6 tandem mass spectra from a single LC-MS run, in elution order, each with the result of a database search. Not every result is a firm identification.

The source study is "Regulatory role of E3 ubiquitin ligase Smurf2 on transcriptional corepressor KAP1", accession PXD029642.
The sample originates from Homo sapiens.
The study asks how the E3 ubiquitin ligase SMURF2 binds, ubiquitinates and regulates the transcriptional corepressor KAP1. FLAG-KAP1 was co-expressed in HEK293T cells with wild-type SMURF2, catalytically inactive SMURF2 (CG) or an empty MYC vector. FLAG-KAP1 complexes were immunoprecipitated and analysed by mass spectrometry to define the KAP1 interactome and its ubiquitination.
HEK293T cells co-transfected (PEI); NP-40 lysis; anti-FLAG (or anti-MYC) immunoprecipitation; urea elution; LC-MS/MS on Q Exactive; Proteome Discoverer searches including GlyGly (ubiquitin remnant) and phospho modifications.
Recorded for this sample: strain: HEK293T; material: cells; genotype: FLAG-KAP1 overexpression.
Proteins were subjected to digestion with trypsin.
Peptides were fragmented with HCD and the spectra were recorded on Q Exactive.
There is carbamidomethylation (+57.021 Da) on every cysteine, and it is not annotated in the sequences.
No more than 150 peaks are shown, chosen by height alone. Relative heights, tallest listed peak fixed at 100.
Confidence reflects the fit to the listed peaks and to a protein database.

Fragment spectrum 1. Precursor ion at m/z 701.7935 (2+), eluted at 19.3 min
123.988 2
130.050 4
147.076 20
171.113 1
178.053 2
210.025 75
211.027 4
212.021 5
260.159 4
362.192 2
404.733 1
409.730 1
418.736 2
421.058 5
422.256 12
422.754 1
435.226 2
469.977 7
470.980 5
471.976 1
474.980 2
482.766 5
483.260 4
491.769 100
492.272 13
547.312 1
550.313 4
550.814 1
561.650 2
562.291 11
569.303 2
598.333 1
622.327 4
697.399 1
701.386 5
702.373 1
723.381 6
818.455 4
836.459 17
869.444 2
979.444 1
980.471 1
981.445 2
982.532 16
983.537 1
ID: not identified

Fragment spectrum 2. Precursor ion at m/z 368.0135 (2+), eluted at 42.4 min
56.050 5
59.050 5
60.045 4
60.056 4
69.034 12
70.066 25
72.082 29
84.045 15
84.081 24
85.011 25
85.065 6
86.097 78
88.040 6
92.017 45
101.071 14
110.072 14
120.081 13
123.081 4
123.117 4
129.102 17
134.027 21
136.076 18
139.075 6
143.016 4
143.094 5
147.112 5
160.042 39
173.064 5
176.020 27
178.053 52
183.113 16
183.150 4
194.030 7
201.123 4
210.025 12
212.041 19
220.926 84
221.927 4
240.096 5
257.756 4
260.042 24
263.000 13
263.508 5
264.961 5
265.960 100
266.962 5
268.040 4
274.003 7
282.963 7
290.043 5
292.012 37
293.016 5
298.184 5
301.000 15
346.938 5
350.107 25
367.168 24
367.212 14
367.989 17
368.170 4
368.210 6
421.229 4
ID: unassigned

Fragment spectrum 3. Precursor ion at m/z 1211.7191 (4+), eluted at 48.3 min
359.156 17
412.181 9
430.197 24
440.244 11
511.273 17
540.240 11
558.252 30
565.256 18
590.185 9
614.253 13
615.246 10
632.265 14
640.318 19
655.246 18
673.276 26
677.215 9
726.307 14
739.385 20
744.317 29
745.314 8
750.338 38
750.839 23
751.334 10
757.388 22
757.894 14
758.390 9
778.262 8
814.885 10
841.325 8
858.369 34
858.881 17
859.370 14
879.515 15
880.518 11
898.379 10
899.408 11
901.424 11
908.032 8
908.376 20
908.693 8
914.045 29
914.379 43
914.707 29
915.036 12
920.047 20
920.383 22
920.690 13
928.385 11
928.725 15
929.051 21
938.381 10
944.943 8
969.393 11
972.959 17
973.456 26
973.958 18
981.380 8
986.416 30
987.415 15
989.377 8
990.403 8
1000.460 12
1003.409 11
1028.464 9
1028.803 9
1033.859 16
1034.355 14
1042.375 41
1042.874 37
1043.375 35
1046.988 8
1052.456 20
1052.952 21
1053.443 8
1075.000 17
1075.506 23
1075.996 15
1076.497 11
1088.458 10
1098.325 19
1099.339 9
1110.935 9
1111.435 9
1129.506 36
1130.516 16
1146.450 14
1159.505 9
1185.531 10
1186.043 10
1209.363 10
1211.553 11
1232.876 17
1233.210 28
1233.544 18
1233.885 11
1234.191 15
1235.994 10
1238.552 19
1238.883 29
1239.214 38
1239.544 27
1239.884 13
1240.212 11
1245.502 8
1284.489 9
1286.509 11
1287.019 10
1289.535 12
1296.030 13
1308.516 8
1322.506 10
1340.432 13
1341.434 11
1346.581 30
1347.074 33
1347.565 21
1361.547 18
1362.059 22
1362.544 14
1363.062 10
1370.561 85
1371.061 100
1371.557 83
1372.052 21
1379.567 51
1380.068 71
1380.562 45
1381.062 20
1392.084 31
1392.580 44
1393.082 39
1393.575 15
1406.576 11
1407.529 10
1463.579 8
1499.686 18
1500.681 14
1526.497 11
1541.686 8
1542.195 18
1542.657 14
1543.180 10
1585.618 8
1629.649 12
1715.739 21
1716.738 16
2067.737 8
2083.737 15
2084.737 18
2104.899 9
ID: unassigned

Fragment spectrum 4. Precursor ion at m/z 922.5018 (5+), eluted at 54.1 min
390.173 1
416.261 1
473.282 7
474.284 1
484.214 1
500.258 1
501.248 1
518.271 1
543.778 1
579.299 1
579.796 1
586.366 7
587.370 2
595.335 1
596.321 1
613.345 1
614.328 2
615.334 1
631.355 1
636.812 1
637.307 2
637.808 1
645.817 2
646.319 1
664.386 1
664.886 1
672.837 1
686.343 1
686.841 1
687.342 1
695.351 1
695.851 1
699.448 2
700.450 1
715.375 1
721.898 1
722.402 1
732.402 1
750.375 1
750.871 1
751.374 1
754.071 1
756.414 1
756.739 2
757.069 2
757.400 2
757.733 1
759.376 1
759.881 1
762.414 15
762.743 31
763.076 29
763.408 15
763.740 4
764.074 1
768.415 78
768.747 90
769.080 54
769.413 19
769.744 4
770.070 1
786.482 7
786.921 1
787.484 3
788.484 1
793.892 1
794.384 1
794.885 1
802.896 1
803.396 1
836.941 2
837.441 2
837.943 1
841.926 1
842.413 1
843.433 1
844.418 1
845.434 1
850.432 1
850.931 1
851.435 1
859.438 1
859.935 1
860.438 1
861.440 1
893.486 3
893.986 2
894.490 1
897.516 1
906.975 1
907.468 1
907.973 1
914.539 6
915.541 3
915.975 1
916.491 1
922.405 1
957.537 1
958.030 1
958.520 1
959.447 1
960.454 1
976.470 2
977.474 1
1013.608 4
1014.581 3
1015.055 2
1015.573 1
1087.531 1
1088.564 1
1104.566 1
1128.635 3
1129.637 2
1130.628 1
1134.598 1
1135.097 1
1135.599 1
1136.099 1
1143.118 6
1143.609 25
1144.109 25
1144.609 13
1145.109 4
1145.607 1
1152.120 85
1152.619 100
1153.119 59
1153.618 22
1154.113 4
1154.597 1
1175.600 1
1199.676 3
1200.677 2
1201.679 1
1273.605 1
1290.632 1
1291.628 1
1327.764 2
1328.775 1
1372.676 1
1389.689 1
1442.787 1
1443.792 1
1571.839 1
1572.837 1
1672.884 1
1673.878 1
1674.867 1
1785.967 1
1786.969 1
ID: no reliable match

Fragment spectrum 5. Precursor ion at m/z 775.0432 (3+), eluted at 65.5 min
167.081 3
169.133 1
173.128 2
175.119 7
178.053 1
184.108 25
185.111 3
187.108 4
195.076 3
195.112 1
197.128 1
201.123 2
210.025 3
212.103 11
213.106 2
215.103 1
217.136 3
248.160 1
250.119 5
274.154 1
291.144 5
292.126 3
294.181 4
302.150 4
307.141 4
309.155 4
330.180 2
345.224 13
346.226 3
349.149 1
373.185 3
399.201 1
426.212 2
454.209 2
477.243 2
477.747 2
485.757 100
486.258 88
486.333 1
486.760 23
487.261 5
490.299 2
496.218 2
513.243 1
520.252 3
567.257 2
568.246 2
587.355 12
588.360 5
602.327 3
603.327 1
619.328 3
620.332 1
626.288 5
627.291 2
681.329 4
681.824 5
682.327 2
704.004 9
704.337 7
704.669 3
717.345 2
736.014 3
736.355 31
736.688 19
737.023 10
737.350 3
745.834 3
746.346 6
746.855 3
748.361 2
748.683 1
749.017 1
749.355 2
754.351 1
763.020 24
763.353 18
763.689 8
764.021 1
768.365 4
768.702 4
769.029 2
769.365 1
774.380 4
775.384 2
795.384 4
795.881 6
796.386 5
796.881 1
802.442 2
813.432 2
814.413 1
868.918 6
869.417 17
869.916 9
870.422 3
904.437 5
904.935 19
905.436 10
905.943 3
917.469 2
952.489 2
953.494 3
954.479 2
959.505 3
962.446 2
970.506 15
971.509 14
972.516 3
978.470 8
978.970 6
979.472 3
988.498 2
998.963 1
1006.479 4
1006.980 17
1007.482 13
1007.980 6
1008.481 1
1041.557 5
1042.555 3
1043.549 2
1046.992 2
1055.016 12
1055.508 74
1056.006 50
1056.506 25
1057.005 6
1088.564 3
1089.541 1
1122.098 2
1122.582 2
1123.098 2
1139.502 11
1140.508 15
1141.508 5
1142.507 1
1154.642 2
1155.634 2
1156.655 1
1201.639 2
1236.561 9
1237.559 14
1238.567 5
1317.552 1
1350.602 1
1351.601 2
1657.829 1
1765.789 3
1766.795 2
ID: none found

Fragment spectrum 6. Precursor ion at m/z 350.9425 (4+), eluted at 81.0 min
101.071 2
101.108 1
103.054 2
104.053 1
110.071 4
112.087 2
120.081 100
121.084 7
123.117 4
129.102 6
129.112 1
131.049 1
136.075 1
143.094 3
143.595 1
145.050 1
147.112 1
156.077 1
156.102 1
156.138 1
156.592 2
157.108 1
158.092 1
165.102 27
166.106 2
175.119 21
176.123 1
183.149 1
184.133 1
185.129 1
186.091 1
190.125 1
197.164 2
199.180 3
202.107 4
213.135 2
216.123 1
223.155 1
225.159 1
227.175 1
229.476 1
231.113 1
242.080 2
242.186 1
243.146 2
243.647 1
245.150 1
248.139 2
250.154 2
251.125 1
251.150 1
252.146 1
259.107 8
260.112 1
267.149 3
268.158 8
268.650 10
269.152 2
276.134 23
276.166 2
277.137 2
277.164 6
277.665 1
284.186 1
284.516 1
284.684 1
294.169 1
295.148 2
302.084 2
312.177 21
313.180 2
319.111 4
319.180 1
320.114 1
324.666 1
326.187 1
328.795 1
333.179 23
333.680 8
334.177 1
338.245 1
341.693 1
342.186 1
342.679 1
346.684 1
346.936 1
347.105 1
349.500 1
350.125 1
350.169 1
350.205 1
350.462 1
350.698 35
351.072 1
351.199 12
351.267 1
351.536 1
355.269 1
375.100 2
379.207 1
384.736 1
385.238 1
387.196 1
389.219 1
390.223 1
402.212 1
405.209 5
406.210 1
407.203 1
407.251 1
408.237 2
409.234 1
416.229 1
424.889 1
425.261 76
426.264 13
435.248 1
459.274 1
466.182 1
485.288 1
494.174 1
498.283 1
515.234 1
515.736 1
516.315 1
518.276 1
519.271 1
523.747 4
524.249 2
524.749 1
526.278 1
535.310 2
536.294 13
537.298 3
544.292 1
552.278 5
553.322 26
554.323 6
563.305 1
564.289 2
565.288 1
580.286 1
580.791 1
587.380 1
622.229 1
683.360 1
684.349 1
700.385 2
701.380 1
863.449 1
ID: no reliable match